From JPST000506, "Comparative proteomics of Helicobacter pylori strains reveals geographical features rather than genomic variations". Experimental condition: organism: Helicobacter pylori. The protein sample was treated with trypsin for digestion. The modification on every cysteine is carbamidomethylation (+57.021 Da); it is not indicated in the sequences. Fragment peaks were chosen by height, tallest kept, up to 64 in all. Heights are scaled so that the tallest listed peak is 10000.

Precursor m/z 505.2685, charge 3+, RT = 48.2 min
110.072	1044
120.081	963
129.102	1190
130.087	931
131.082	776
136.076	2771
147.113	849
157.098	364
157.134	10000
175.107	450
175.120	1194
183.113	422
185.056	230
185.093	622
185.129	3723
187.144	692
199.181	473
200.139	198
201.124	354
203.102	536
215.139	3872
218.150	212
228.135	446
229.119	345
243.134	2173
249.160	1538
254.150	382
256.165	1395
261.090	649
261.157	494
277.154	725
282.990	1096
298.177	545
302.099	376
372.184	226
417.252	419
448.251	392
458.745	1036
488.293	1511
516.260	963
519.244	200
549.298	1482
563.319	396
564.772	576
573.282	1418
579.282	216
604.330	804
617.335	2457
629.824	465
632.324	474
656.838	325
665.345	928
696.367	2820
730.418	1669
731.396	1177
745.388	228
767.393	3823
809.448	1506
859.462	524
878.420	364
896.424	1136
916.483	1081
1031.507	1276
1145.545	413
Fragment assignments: 175.120 [y1 +R], 417.252 [y3 +NK], 488.293 [y4 +A], 617.335 [y5 +E], 730.418 [y6 +I], 859.462 [y7 +E], 916.483 [y8 +G], 458.745 [y8++], 1031.507 [y9 +N(+0.98)], 516.260 [y9++], 1145.545 [y10 +N], 573.282 [y10++], 629.824 [y11++ +L], 665.345 [y12++ +A], 185.129 [b2 +AL], 256.165 [b3 +A], 564.772 [y10-NH3++], 656.838 [y12-NH3++], 157.134 [a2], 200.139 [LN-CO internal], 215.139 [EI-CO internal], 228.135 [LN internal], 243.134 [EI internal], 302.099 [N(+0.98)GE internal]
Shortlist:
1) ALALNN(+0.98)GEIEANKR (prob. 0.99)
Modified residues: deamidation on N6
Elemental formula: C63H108N20O23
Theoretical neutral mass: 1512.7896 Da
Mass error: -3.9 ppm
Bond coverage: 11 of 13
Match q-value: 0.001
From protein: Adenosine deaminase (HP_0267, O25046)
Residues: 357-370
Protein's organism: Helicobacter pylori
Observed mass: 1512.784 Da